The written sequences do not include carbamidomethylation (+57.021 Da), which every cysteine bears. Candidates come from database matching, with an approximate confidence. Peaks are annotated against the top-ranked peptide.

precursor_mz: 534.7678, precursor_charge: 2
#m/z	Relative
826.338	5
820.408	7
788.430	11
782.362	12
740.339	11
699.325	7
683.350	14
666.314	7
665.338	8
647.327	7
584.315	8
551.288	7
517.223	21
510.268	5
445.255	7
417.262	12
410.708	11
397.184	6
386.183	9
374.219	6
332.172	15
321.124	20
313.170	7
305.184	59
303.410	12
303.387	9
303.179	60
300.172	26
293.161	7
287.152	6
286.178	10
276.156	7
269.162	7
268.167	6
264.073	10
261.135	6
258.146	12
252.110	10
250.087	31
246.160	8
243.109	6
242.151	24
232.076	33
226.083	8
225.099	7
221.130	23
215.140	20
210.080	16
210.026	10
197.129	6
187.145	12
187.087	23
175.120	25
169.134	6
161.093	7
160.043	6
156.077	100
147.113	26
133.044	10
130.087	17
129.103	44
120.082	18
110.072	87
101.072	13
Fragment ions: {"156.077": "y1 +H", "269.162": "y2 +I", "221.130": "y4^2 +AT", "683.350": "y6 +NQ", "820.408": "y7 +H", "410.708": "y7^2", "386.183": "b3 +TFH", "699.325": "b6 +NQA", "665.338": "y6-H2O", "782.362": "b7-H2O", "268.167": "ATI-H2O internal", "286.178": "ATI internal", "101.072": "imm. Q", "110.072": "imm. H", "120.082": "imm. F"}
ID: TFHNQATIH [99%]
Modifications: none
Matched intensity: 31%
From protein: LD15586p (l(2)k09913, Q7K274)
Protein positions: 288-296
Taxon: Drosophila melanogaster
Precursor neutral mass: 1067.521 Da
Termini: one end was not made by the enzyme
Order taken from the database: T1-F2, N4-Q5

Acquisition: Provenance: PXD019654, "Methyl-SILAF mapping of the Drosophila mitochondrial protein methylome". Sampled organism(s): Drosophila melanogaster. Cleaved with trypsin. The peptide ions were fragmented by HCD.